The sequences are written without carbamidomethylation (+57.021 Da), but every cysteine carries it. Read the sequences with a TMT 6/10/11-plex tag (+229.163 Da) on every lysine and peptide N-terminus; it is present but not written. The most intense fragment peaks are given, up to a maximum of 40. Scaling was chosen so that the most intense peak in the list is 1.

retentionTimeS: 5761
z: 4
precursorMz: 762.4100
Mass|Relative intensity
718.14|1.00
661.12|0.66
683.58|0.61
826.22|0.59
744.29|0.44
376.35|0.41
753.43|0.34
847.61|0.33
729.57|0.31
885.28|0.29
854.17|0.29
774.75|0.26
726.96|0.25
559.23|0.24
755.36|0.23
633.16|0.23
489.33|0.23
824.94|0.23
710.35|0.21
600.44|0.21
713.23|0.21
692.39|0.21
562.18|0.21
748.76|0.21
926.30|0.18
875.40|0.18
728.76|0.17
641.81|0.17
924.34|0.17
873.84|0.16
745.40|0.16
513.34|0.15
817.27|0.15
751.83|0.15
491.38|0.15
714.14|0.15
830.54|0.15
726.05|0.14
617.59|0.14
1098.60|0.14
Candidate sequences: {"SELPVVDETTTLLNERNS(+79.97)LLHK": 0.50, "SELPVVDETTT(+79.97)LLNERNSLLHK": 0.25, "SELPVVDETT(+79.97)TLLNERNSLLHK": 0.15, "SELPVVDET(+79.97)TTLLNERNSLLHK": 0.05}
The peaks do not settle the modification site.
Source protein: Metal transporter CNNM4 (CNNM4, Q6P4Q7)
Neutral mass: 3045.611 Da
Annotated peaks for the first candidate: y10-H3PO4++ = 718.14, y1 = 376.35, b3 = 559.23, b5 = 755.36, y12-H3PO4++ = 824.94, y9++ = 710.35, b11-H2O++ = 692.39, y13-H3PO4++ = 875.40, y13++ = 924.34, y12++ = 873.84, y2 = 513.34, b8 = 1098.60

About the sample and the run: The sample under study is from Homo sapiens. Experimental condition: strain: HEK293T; material: cells; extract: phosphopeptide enrichment (Fe-NTA); fraction: 6. Proteins were proteolysed with trypsin. Acquired on Orbitrap Fusion Lumos with CID. The fragment scans are low resolution (about ±0.5 m/z).